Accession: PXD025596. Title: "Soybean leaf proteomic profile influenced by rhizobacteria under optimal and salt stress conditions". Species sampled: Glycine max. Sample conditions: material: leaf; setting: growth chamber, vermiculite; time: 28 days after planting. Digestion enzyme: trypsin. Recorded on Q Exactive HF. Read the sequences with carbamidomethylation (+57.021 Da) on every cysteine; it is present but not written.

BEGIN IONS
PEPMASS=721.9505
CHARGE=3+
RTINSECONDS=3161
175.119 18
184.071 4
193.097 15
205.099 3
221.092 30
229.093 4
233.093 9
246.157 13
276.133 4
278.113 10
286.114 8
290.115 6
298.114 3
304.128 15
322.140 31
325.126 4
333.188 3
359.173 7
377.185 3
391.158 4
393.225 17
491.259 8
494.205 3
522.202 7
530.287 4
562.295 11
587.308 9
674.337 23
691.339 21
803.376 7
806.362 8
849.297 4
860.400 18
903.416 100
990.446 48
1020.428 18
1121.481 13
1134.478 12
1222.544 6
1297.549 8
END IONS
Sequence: YGGGGGGGGSCYNCGESGHFAR
Conf.: 99%
Other candidates: none
Formula: C87H122N30O32S2; Monoisotopic mass: 2162.8283 Da; Precursor mass error: +0.6 ppm; Bond coverage: 13 of 21; Protein match: Uncharacterized protein (LOC100820359, I1JSF3); Location: 166-187; Order not fixed by the main ion series: Y1-G2, G4-C11
Assigned peaks:
  175.119 y1
  193.097 a2
  221.092 b2
  229.093 internal-GGGG
  246.157 y2
  278.113 b3
  393.225 y3
  530.287 y4
  587.308 y5
  674.337 y6
  803.376 y7
  849.297 b11-H2O
  860.400 y8
  1020.428 y9
  1134.478 y10
  1297.549 y11